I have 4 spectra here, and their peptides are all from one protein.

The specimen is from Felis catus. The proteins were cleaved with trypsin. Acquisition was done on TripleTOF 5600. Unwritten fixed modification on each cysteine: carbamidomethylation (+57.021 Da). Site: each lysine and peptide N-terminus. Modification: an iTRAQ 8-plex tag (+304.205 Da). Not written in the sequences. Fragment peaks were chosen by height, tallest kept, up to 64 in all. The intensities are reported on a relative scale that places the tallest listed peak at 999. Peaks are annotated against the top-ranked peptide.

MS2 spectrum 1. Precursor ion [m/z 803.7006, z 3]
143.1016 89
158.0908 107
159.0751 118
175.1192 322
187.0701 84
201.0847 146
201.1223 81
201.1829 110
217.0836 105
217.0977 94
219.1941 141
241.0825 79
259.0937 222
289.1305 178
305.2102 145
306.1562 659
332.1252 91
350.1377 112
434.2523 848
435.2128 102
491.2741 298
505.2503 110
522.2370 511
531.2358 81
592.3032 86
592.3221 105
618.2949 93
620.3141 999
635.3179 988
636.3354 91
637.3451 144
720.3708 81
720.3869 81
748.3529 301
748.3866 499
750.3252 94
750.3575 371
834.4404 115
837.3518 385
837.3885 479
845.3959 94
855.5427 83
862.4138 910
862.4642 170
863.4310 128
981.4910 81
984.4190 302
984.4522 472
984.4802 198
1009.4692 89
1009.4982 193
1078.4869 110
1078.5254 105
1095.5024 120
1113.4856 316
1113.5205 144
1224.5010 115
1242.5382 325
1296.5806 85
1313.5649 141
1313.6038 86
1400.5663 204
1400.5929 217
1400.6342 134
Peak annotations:
158.0908  y1-NH3
159.0751  SA internal
175.1192  y1
187.0701  GE internal
201.0847  AE internal
201.1223  IS internal
217.0836  SE internal
241.0825  EE-H2O internal
259.0937  EE internal
289.1305  y2-NH3
305.2102  tag ion
306.1562  y2
434.2523  b1
491.2741  b2
522.2370  y4
592.3221  a3
618.2949  y5-NH3
620.3141  b3
635.3179  y5
720.3869  a4
748.3866  b4
750.3575  y6
837.3885  y7
845.3959  b5-NH3
862.4138  b5
981.4910  a6
984.4522  y8
1009.4982  b6
1078.5254  b7-H2O
1113.4856  y9
1224.5010  y10-H2O
1242.5382  y10
1296.5806  b9
1313.5649  y11
1400.5929  y12
Interpretation: EGEQNFSAEEFSDISEMR
Confidence: high, 99%
Runners-up: none close

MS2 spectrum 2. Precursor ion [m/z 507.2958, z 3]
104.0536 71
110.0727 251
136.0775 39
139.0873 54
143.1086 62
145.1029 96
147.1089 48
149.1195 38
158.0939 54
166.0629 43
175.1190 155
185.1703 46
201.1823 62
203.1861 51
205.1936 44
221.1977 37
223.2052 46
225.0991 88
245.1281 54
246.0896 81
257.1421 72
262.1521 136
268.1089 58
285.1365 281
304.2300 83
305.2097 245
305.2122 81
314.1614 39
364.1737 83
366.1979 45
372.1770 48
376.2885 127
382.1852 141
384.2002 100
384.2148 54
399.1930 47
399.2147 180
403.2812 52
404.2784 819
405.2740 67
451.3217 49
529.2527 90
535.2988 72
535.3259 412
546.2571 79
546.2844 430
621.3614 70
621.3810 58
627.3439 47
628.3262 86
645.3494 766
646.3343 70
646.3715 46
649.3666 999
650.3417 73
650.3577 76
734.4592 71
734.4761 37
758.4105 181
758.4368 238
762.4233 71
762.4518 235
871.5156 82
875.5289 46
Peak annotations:
104.0536  Imm-M
110.0727  Imm-H
158.0939  y1-NH3
175.1190  y1
225.0991  HS internal
245.1281  y2-NH3
246.0896  MN internal
257.1421  FH-CO internal
262.1521  y2
285.1365  FH internal
305.2122  tag ion
376.2885  a1
382.1852  y3-NH3
399.2147  y3
404.2784  b1
529.2527  y4-NH3
535.3259  b2
546.2844  y4
621.3614  a3
627.3439  y5-H2O
628.3262  y5-NH3
645.3494  y5
649.3666  b3
734.4592  a4
758.4368  y6
762.4518  b4
871.5156  y7
875.5289  b5
Interpretation: VMNLIVFHSR
Confidence: high, 99%
Runners-up: none close

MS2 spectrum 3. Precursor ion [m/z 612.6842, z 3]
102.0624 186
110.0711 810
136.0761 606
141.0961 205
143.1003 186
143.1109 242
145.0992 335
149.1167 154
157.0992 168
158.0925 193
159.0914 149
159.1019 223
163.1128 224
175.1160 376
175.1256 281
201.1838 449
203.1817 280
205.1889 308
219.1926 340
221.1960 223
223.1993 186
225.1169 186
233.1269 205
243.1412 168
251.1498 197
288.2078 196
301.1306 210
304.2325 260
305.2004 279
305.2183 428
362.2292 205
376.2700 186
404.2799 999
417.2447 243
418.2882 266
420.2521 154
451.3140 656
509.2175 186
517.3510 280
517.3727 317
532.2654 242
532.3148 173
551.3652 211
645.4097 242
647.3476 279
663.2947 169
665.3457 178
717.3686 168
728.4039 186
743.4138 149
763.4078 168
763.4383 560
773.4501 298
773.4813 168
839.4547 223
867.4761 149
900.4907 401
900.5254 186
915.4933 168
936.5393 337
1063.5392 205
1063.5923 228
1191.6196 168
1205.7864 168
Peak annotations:
110.0711  Imm-H
136.0761  Imm-Y
158.0925  y1-NH3
175.1160  y1
404.2799  b1
517.3727  b2
645.4097  b3
763.4383  y6
773.4813  b4
900.4907  y7
936.5393  b5
1191.6196  y9
Interpretation: VIQQYHLQYLAR
Confidence: high, 99%
Runners-up: none close

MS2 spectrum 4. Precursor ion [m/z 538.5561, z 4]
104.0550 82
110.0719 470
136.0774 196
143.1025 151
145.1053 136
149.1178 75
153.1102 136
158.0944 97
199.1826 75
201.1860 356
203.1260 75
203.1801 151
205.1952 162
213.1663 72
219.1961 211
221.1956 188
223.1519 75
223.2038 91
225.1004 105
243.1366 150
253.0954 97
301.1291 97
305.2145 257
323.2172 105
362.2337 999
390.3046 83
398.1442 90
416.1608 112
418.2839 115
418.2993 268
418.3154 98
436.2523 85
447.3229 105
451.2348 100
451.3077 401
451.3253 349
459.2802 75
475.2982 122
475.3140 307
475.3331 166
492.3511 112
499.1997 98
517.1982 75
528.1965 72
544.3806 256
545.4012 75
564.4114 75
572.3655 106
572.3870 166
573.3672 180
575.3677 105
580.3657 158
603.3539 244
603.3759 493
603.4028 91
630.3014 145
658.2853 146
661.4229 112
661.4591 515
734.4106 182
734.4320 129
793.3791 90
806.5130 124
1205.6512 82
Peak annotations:
104.0550  Imm-M
110.0719  Imm-H
136.0774  Imm-Y
305.2145  tag ion
390.3046  a1
416.1608  YDH internal
418.2993  b1
447.3229  a2
451.3253  y1
475.3140  b2
564.4114  y2
603.3759  b3
661.4591  y3
734.4106  b4
1205.6512  y7
Interpretation: LGQMVLEYDHPLK
Confidence: high, 99%
Runners-up: none close

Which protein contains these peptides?
NCK associated protein 1 like (NCKAP1L, A0ABI7ZZP7).

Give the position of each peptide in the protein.
LGQMVLEYDHPLK (176-188), VIQQYHLQYLAR (424-435), VMNLIVFHSR (514-523), EGEQNFSAEEFSDISEMR (821-838).

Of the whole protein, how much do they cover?
Coverage = 53/1134 residues = 5%.